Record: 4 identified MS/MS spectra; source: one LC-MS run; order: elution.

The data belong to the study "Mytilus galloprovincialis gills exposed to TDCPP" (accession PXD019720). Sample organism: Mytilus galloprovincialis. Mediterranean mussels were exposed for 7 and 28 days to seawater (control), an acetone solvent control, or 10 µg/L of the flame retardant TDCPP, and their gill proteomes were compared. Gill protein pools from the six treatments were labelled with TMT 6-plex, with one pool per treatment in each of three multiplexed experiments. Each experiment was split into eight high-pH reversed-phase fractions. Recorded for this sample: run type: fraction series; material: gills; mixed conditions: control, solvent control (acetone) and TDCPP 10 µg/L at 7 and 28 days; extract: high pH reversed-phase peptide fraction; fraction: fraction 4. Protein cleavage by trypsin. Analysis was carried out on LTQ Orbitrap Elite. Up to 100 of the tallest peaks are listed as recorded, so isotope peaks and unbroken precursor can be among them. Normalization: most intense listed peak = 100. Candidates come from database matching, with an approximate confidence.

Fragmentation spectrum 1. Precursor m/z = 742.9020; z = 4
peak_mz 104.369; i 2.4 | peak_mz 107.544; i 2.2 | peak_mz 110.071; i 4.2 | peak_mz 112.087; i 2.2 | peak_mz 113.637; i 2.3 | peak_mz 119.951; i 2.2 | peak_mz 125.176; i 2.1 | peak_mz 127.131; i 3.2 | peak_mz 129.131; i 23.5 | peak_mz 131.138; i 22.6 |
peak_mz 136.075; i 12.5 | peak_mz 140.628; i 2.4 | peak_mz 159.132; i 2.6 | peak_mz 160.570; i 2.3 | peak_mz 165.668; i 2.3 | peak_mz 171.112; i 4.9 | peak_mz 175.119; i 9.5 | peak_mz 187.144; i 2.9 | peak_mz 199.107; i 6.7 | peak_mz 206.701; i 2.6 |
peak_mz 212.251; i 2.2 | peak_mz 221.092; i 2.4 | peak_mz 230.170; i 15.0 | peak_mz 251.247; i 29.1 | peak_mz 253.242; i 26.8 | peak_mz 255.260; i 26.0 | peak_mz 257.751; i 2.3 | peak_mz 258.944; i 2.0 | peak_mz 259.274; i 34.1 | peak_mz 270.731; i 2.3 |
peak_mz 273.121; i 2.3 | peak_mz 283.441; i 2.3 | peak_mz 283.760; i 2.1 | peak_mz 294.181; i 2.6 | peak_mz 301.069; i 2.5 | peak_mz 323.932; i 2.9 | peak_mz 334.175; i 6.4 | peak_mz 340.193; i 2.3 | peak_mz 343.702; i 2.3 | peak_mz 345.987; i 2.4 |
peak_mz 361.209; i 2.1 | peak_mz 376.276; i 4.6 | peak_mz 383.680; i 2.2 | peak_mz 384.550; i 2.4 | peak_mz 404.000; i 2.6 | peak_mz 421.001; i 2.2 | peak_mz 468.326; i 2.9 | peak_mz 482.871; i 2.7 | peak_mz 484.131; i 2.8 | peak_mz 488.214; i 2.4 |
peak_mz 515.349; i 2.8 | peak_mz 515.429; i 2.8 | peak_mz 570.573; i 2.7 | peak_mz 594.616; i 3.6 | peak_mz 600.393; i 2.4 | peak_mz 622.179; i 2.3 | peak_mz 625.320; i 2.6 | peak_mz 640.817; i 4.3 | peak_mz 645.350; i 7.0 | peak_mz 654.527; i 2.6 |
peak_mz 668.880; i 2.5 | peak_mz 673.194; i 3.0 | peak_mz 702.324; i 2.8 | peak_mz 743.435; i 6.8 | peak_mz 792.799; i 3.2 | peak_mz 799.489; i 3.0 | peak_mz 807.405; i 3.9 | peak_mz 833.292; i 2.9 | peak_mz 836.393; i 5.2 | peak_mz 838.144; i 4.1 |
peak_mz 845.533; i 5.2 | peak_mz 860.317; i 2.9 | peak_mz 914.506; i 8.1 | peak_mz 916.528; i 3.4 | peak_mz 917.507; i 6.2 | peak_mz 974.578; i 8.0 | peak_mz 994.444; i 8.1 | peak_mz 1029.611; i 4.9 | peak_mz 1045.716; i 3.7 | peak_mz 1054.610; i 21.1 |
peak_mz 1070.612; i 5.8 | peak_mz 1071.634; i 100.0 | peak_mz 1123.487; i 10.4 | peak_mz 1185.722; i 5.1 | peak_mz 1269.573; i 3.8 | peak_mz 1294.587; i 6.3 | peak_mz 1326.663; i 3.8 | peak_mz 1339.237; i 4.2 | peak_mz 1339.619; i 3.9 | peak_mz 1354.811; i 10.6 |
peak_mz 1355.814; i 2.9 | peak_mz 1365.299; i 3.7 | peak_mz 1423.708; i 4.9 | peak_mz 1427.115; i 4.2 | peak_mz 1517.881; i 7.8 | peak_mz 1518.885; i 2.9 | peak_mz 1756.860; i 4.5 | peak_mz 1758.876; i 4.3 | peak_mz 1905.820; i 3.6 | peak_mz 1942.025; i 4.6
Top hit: (tmt)-MYTRDDEPTIYGLIPEAEIK(tmt)R
Assignment confidence: 90%
Modified residues: a TMT 6/10/11-plex tag on the N-terminus and a TMT 6/10/11-plex tag on K20
Backbone bonds with an ion: 9 of 20
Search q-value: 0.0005
What each peak is: 112.087 -> imm R-NH3, 127.131 -> reporter, 129.131 -> reporter, 131.138 -> reporter, 136.075 -> imm Y, 175.119 -> y1, 230.170 -> whole tag, 334.175 -> internal IYG, 361.209 -> b1, 515.349 -> y2-NH3, 600.393 -> internal EIK(tmt), 625.320 -> b3, 836.393 -> b12²⁺, 845.533 -> y5, 974.578 -> y6, 994.444 -> b6-NH3, 1054.610 -> y7-NH3, 1071.634 -> y7, 1123.487 -> b7-NH3, 1354.811 -> y10, 1355.814 -> y10 iso1, 1517.881 -> y11, 1518.885 -> y11 iso1

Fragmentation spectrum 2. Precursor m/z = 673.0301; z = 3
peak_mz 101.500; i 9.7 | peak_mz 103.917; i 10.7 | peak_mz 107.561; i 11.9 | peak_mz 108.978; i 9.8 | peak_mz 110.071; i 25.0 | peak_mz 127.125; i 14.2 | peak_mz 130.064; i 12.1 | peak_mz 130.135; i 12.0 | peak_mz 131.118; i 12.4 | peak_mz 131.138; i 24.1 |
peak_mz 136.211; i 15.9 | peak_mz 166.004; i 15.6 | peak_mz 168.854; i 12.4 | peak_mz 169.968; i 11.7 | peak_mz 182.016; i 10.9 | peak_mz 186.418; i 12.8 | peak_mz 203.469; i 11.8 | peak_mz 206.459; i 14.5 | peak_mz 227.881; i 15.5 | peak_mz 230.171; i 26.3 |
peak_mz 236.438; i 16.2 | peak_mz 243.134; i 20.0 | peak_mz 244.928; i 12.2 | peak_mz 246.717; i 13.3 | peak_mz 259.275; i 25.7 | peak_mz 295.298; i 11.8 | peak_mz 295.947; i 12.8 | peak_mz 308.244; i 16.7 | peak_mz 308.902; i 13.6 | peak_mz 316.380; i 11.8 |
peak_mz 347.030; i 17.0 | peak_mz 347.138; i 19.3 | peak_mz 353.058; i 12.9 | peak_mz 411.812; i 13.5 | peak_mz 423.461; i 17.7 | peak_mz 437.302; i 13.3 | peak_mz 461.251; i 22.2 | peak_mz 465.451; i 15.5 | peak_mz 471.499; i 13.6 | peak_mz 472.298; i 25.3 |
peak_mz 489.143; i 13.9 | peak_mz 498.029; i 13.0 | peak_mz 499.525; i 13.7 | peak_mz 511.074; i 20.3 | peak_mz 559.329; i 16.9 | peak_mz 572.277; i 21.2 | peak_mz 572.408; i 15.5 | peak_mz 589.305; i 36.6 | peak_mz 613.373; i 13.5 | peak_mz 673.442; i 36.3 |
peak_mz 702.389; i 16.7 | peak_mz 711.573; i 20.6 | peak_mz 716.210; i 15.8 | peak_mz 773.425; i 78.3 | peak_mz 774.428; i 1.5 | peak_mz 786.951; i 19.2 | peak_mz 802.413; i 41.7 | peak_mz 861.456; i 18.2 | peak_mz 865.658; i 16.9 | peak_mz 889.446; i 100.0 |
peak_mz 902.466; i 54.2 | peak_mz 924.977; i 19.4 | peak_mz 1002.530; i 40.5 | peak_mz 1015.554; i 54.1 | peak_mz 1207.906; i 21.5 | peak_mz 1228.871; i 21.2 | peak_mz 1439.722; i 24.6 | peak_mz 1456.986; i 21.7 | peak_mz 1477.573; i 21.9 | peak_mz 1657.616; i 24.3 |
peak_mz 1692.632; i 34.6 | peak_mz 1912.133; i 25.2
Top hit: (tmt)-IESQDSLLEALQQTGR
Assignment confidence: 99%
Modified residues: a TMT 6/10/11-plex tag on the N-terminus
Backbone bonds with an ion: 10 of 15
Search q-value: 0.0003
What each peak is: 127.125 -> reporter, 130.135 -> reporter, 131.138 -> reporter, 230.171 -> whole tag, 461.251 -> y4, 472.298 -> b2, 559.329 -> b3, 572.277 -> y5-NH3, 589.305 -> y5, 702.389 -> y6, 773.425 -> y7, 774.428 -> y7 iso1, 802.413 -> b5, 861.456 -> a6, 889.446 -> b6, 902.466 -> y8, 1002.530 -> b7, 1015.554 -> y9

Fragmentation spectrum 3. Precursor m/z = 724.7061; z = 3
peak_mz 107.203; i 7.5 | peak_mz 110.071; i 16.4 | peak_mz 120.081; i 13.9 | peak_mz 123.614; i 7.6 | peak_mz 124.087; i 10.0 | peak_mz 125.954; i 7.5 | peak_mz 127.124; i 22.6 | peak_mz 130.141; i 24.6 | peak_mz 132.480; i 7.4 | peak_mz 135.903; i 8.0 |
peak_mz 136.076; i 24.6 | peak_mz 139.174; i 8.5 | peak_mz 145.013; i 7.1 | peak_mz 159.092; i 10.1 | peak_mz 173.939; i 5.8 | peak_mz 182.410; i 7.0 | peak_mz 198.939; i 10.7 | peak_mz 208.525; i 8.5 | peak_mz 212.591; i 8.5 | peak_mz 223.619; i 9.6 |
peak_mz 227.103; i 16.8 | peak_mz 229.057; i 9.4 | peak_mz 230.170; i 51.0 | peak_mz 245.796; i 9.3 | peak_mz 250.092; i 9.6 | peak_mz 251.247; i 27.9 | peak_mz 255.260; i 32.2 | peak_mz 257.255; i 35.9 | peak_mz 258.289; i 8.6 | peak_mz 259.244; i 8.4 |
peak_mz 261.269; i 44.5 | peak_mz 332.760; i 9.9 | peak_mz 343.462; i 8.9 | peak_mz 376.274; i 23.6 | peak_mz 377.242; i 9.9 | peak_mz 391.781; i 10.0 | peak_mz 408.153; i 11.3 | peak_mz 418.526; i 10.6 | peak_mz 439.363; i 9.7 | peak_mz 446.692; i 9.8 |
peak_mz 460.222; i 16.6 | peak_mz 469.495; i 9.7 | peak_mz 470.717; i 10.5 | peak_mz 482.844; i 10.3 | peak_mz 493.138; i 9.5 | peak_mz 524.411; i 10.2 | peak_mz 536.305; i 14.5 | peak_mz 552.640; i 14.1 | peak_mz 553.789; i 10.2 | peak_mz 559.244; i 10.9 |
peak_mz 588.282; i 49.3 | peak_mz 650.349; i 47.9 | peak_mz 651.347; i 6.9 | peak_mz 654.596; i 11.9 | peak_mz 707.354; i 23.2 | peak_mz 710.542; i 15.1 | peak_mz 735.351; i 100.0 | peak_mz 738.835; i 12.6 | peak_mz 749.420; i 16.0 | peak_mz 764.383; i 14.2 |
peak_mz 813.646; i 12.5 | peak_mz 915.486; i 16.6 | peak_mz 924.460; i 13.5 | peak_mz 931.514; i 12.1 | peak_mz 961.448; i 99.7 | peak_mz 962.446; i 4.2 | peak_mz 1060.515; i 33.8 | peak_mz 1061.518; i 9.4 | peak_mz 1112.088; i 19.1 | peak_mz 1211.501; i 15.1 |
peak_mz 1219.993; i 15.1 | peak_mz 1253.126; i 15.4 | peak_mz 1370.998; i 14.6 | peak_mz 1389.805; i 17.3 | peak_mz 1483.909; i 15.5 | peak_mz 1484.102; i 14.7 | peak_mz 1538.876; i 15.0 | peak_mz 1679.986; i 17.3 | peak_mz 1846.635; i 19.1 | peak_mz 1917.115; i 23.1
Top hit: (tmt)-DDQFPEVLSYVNC(cam)K(tmt)
Assignment confidence: 99%
Modified residues: a TMT 6/10/11-plex tag on the N-terminus, carbamidomethylation on C13 and a TMT 6/10/11-plex tag on K14
Backbone bonds with an ion: 9 of 13
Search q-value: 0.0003
What each peak is: 120.081 -> imm F, 127.124 -> reporter, 130.141 -> reporter, 136.076 -> imm Y, 230.170 -> whole tag, 376.274 -> y1, 460.222 -> b2, 536.305 -> y2, 588.282 -> b3, 650.349 -> y3, 651.347 -> y3 iso1, 707.354 -> a4, 735.351 -> b4, 749.420 -> y4, 961.448 -> b6, 962.446 -> b6 iso1, 1060.515 -> b7, 1061.518 -> b7 iso1

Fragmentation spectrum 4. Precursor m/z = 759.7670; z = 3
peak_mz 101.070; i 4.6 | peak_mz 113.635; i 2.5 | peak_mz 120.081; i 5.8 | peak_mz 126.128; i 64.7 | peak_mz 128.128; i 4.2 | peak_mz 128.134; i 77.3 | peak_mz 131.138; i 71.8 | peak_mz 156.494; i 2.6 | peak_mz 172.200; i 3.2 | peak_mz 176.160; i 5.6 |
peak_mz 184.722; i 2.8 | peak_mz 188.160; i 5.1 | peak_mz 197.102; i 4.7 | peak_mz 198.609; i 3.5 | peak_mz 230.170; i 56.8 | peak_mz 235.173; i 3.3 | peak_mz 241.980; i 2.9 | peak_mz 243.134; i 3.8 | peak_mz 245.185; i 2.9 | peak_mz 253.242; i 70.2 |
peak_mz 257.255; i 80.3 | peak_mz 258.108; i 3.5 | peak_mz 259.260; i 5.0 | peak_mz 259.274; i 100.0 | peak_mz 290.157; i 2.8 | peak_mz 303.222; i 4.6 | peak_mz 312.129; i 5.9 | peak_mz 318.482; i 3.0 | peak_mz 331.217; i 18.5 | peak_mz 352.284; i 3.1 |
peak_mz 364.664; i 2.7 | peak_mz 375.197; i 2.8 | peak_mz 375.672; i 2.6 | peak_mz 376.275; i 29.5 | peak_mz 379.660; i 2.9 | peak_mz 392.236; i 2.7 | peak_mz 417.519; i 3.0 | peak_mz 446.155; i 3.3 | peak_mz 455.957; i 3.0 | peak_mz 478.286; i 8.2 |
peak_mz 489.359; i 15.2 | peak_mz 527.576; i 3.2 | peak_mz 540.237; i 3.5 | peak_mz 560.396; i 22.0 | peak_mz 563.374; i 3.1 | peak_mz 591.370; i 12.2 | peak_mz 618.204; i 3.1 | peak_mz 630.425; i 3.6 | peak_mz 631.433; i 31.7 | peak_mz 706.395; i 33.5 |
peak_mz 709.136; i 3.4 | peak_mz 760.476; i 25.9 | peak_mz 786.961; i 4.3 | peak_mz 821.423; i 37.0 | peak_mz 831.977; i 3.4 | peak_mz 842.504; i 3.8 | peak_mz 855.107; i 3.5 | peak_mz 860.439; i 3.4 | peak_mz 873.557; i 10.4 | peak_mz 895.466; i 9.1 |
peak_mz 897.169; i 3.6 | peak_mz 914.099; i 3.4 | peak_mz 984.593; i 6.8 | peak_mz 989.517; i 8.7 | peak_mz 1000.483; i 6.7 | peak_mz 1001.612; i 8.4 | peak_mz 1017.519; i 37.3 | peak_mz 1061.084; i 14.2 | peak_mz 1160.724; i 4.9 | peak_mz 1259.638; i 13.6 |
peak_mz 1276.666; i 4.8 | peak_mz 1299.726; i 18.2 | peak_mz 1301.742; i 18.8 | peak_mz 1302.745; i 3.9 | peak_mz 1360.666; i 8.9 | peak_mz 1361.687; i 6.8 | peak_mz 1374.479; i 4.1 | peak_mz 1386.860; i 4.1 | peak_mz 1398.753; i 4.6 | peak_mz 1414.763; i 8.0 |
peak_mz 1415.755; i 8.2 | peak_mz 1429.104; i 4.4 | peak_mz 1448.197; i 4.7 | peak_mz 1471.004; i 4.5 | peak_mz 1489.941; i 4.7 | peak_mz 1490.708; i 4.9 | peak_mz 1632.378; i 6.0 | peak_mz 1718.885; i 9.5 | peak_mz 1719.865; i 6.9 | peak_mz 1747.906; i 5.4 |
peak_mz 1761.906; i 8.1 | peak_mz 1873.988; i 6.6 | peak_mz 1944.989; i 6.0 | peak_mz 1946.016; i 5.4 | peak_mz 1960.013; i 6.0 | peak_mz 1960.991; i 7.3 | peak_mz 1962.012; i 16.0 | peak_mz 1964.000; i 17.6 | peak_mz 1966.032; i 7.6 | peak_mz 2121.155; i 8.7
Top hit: (tmt)-TFLDDGRIEQLEAALK(tmt)
Assignment confidence: 99%
Modified residues: a TMT 6/10/11-plex tag on the N-terminus and a TMT 6/10/11-plex tag on K16
Backbone bonds with an ion: 11 of 15
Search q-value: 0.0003
What each peak is: 101.070 -> imm Q, 120.081 -> imm F, 126.128 -> reporter, 128.128 -> reporter, 128.134 -> reporter, 131.138 -> reporter, 230.170 -> whole tag, 245.185 -> y2²⁺, 303.222 -> a1, 331.217 -> b1, 376.275 -> y1, 478.286 -> b2, 489.359 -> y2, 560.396 -> y3, 563.374 -> a3, 591.370 -> b3, 631.433 -> y4, 706.395 -> b4, 821.423 -> b5, 860.439 -> b6-H2O, 873.557 -> y6, 984.593 -> y7-NH3, 1001.612 -> y7, 1017.519 -> b7-NH3, 1259.638 -> b9-NH3, 1276.666 -> b9